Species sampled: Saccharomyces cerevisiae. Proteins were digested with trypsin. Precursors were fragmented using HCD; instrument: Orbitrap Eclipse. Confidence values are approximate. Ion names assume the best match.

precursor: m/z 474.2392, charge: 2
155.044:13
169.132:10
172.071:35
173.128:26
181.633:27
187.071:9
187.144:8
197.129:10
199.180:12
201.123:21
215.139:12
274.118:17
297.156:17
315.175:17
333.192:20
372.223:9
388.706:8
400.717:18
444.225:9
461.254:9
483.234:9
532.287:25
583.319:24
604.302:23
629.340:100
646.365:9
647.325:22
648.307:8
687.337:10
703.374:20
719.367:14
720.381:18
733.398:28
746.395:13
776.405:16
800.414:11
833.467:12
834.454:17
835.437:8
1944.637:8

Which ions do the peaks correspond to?
y5 at 629.340 | b2 at 172.071 | y4 at 532.287 | y2 at 333.192 | y5^2+ at 315.175 | PAQ internal at 297.156 | y6 at 776.405 | b2-NH3 at 155.044 | PAQW internal at 483.234 | y3-NH3 at 444.225 | y3 at 461.254 | y6^2+ at 388.706

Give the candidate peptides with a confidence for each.
GNFPAQWK, probability 99%

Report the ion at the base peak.
m/z 629.340 represents y5, namely the last 5 residues (PAQWK), charge 1+.

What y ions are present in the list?
y2, y3, y4, y5 and y6.